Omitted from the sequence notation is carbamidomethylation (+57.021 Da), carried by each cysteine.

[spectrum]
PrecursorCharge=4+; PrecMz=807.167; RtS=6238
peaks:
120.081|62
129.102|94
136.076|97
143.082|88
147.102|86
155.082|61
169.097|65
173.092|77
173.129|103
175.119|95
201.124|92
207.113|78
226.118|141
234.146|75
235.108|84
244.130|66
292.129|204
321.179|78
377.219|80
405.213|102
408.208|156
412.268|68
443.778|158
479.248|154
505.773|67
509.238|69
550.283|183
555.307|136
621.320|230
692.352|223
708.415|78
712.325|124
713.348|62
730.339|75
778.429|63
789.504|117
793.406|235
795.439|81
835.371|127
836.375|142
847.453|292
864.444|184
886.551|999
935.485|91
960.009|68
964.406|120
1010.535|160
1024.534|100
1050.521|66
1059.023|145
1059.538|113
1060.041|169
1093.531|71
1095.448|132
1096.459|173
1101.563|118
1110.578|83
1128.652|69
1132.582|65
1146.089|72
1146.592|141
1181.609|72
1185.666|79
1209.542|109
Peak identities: y2 at 234.146 | y3 at 321.179 | y4 at 408.208 | y5 at 479.248 | y6 at 550.283 | y7 at 621.320 | y8 at 692.352 | y9 at 793.406 | y10 at 864.444 | y11 at 935.485 | y22++ at 1059.023 | b2 at 143.082 | b4 at 412.268 | b8 at 708.415 | b9 at 795.439 | b11 at 1010.535 | b11++ at 505.773 | b12++ at 555.307 | b17++ at 847.453 | b19++ at 960.009 | b20++ at 1024.534 | b21++ at 1060.041 | b22++ at 1110.578 | b23++ at 1146.089 | b24++ at 1181.609 | y1-H2O at 129.102 | y22-NH3++ at 1050.521 | b9-NH3 at 778.429 | b22-H2O++ at 1101.563 | int AT-H2O at 155.082 | int PA at 169.097 | int AT at 173.092 | int PQ at 226.118 | int ATA at 244.130 | b23++ iso1 at 1146.592
Top hit: AALRPAGASTNVDEALRPQEATAAATAAAASSSK
Estimated probability: 99%
Elemental formula: C133H225N43O50
Precursor neutral mass: 3224.639 Da
Residues the ladder does not order: L3-R4, P5-A8, T10-N11, D13-R17, P18-Q19, S33-K34

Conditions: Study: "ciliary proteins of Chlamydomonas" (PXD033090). The sample was taken from Chlamydomonas reinhardtii. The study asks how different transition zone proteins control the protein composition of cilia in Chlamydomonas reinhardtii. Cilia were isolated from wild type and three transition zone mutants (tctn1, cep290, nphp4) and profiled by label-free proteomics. Recorded for this sample: strain: 21gr (CC-1690, mt+); genotype: wild type; material: cilia. Proteins were proteolysed with trypsin. Instrument used: Q Exactive HF. Fragmentation used: HCD.